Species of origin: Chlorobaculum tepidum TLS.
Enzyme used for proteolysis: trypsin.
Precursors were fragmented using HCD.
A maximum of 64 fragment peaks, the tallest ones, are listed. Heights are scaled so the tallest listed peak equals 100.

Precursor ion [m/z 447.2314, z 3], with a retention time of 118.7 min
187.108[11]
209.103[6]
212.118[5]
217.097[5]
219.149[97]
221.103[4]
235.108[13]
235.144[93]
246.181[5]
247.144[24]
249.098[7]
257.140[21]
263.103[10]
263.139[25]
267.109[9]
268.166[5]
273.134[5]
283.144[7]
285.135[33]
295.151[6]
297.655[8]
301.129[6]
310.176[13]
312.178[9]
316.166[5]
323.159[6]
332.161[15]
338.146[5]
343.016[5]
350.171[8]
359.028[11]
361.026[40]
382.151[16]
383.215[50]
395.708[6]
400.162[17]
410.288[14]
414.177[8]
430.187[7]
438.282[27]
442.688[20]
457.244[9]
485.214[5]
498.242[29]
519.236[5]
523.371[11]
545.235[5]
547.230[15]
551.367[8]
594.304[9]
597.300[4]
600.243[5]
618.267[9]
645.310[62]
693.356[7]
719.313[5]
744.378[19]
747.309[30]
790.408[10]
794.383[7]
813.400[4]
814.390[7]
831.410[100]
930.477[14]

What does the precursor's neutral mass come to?
That works out to 1338.672 Da: (m/z − 1.00728) × 3.

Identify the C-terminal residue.
The residue is arginine (R).

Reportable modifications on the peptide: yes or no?
None to report.

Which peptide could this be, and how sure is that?
#1 FVYVSVFDAHR 99%

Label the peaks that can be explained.
mz,ion
312.18,y2
383.22,y3
498.24,y4
645.31,y5
323.16,y5^2
744.38,y6
831.41,y7
930.48,y8
247.14,b2
295.15,y2-17
813.40,y7-18
814.39,y7-17
219.15,a2
187.11,internal-VS
209.10,internal-AH
235.11,internal-FD-28
235.14,internal-VY-28
263.10,internal-FD
263.14,internal-VY
332.16,internal-YVS-18
350.17,internal-YVS
Probable second peptide in the scan: HFDFAEHFYK, charge 3, m/z 447.54; its peaks: b2 285.14, y2 310.18, b3 400.16, y3 457.24, b4 547.23, y4 594.30, b5 618.27, b6 747.31, y6 794.38